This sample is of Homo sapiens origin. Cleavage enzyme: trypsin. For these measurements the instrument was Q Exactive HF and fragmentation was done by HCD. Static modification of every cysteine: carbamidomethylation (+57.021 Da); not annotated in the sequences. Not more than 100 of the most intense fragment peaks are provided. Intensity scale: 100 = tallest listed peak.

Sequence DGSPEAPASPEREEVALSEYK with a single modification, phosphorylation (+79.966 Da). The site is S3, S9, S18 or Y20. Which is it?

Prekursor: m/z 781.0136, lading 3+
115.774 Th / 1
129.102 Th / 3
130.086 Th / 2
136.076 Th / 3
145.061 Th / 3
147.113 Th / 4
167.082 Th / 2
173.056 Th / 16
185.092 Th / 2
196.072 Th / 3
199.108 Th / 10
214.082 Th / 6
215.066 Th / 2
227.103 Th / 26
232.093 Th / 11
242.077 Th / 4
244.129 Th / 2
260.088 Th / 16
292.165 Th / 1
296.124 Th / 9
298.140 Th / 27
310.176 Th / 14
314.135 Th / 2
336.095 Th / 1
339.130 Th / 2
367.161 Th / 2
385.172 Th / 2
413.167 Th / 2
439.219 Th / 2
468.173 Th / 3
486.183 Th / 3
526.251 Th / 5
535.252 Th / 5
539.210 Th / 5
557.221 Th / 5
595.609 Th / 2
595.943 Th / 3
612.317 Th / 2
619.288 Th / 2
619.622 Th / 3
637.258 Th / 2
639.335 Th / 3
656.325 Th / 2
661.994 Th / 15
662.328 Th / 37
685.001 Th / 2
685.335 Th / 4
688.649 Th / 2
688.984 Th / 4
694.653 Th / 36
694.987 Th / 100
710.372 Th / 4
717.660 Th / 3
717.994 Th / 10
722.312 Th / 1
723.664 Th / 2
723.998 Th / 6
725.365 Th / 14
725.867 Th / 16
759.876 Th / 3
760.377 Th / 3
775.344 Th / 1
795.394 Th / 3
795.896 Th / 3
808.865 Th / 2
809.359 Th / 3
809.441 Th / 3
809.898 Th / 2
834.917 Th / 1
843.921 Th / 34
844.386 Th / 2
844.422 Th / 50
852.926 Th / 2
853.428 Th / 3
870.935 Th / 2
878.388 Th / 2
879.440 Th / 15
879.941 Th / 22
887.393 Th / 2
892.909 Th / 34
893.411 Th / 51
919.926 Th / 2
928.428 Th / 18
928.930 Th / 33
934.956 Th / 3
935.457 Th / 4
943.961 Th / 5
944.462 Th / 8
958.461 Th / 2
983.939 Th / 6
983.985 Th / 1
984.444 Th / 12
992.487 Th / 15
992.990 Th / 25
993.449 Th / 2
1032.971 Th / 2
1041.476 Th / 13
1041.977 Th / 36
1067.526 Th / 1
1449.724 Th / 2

Take b3 at 260.088, y15^2 at 892.909 and y16^2 at 928.428: this evidence fits S9 and not S3. Putting the modification on S9 matches y4 at 526.251, y6 at 710.372 and y12^2 at 725.365; putting it on S18 does not. Supporting ion data: y2 at 310.176, y4 at 526.251 and y12^2 at 725.365. Fit: S9, not Y20. Position of the modification: S9. Written out: DGSPEAPAS[Phospho]PEREEVALSEYK.

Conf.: 0.99
Fragment matches:
129.102  y1-H2O
130.086  y1-NH3
136.076  Imm-Y
145.061  a2
147.113  y1
173.056  b2
232.093  a3
242.077  b3-H2O
260.088  b3
292.165  y2-H2O
296.124  int SPE-H2O
298.140  int PEA
310.176  y2
314.135  int SPE
336.095  int PAS[Phospho]
339.130  b4-H2O
385.172  int SPEA
439.219  y3
468.173  b5-H2O
486.183  b5
526.251  y4
539.210  b6-H2O
557.221  b6
612.317  y10^2
639.335  y5
694.653  y18^3
710.372  y6
723.664  y19^3
725.365  y12^2
725.867  y12^2 isotope
759.876  y13-H3PO4^2
760.377  y13-H3PO4^2 isotope
775.344  p-NH3^3
795.394  y14-H3PO4^2
795.896  y14-H3PO4^2 isotope
808.865  y13^2
809.359  y13^2 isotope
809.441  y7
843.921  y15-H3PO4^2
844.386  y14^2
844.422  y15-H3PO4^2 isotope
879.440  y16-H3PO4^2
879.941  y16-H3PO4^2 isotope
892.909  y15^2
893.411  y15^2 isotope
928.428  y16^2
928.930  y16^2 isotope
943.961  y17-H3PO4^2
944.462  y17-H3PO4^2 isotope
983.939  y17-H2O^2
984.444  y17-NH3^2
992.487  y18-H3PO4^2
992.990  y18-H3PO4^2 isotope
1032.971  y18-NH3^2
1041.476  y18^2
1067.526  y9
1449.724  y12